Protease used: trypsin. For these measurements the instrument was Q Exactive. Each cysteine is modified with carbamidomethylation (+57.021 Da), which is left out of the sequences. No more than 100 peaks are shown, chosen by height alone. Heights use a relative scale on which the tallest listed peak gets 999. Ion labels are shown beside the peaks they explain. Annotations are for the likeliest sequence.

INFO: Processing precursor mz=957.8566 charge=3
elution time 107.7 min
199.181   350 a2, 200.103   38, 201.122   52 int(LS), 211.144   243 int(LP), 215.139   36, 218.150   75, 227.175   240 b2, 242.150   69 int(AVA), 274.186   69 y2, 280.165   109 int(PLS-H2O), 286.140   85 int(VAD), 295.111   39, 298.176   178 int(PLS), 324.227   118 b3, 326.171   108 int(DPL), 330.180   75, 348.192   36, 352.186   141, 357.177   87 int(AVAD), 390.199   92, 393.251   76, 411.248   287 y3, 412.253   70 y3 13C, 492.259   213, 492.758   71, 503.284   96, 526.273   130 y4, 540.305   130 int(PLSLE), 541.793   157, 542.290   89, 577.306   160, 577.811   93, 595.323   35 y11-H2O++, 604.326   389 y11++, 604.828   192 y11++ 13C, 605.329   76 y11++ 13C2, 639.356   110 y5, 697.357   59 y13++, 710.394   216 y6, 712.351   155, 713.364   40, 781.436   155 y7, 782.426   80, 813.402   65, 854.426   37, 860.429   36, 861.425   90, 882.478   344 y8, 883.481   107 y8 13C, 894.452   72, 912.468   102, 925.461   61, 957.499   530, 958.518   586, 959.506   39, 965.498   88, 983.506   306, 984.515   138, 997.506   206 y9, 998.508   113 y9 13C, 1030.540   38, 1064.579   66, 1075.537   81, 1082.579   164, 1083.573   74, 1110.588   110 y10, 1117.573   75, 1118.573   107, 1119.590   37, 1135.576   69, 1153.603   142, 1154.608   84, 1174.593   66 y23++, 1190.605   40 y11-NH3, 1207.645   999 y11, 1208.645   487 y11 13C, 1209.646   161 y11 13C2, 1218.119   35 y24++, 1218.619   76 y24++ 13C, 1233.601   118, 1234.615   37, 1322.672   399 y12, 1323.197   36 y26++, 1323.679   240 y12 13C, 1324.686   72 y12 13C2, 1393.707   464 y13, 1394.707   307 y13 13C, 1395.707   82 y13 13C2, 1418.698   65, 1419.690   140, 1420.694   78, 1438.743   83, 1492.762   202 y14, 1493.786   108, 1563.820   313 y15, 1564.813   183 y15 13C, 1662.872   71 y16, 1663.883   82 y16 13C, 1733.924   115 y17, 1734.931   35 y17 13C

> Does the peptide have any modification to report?
None to report.

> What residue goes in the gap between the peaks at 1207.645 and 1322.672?
Observed 115.027, residue mass 115.027, matched to aspartate (D).

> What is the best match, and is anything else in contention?
1. ILPLSLEGDTVAVAVADPLDTAALDHVR (0.99)

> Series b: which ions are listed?
b2 and b3.